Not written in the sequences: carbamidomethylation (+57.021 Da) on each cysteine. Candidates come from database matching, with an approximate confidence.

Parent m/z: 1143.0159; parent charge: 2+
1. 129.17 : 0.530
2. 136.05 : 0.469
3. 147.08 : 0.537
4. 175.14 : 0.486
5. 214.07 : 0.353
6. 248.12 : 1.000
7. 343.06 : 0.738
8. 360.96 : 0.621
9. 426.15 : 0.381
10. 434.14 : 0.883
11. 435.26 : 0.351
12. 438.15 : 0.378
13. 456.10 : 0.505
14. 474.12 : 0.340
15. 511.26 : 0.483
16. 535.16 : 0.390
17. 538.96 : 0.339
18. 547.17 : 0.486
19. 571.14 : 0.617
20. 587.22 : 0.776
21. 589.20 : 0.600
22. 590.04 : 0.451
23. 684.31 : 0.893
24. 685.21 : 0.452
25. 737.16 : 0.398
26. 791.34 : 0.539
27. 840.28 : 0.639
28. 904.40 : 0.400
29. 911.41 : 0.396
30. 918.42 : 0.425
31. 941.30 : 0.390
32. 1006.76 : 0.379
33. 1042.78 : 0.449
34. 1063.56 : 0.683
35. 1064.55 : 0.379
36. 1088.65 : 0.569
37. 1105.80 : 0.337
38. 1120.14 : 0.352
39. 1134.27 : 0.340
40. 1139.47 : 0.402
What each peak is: 147.08 = y_1 +K; 248.12 = y_2 +T; 434.14 = y_4 +AD; 547.17 = y_5 +I; 684.31 = y_6 +H; 360.96 = b_4; 474.12 = b_5 +L; 589.20 = b_6 +D; 214.07 = b_3-18; 343.06 = b_4-18; 571.14 = b_6-18; 1134.27 = parent-18^2; 136.05 = Y immonium; 435.26 = y_4 isotope; 685.21 = y_6 isotope
Putative peptide: SGSELDFYIDDDMIHIADTK [0.90]
Modifications: none
Share of listed intensity explained: 43%
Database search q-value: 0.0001
Species: Drosophila melanogaster
Neutral mass: 2284.017 Da
Residues whose order the peaks leave open: S1-E4, F7-I14, A17-D18

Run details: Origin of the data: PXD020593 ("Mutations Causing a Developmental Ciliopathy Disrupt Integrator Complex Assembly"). Species in the dataset: Drosophila melanogaster and Homo sapiens. Sample conditions: strain: S2. Proteolysis: trypsin. Mass spectrometer: Orbitrap Fusion. MS2 resolution: low (0.5 m/z tolerance).